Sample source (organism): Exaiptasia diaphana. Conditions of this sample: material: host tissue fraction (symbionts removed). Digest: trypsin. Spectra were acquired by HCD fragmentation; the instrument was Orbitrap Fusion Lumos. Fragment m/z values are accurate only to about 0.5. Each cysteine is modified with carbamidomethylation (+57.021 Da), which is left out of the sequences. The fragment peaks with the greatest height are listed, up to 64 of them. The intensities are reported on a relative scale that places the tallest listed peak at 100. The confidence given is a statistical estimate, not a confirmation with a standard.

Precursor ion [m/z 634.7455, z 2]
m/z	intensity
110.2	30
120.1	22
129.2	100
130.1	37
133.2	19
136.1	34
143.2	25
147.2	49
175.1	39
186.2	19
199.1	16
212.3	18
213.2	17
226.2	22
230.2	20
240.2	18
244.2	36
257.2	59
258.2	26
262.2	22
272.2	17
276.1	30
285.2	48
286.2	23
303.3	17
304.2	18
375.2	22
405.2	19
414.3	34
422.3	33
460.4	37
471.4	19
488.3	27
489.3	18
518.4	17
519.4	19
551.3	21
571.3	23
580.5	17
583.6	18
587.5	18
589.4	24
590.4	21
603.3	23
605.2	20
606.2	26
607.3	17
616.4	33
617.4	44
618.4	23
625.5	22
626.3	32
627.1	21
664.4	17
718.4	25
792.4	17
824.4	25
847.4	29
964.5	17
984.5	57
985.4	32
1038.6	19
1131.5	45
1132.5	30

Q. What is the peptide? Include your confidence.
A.
1. HFCCLECDK - 99%

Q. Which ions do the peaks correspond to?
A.
147.2 → y1
262.2 → y2
422.3 → y3
551.3 → y4
276.1 → y4 2+
664.4 → y5
824.4 → y6
984.5 → y7
1131.5 → y8
285.2 → b2
605.2 → b4
303.3 → b4 2+
718.4 → b5
847.4 → b6
129.2 → y1-H2O
244.2 → y2-H2O
405.2 → y3-NH3
257.2 → a2
120.1 → imm F
985.4 → y7 iso1
1132.5 → y8 iso1

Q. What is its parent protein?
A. Testin (A0A913XVZ0), residues 291 to 299.

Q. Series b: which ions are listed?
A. b2, b4, b5 and b6.

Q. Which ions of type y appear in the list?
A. y1, y2, y3, y4, y5, y6, y7 and y8.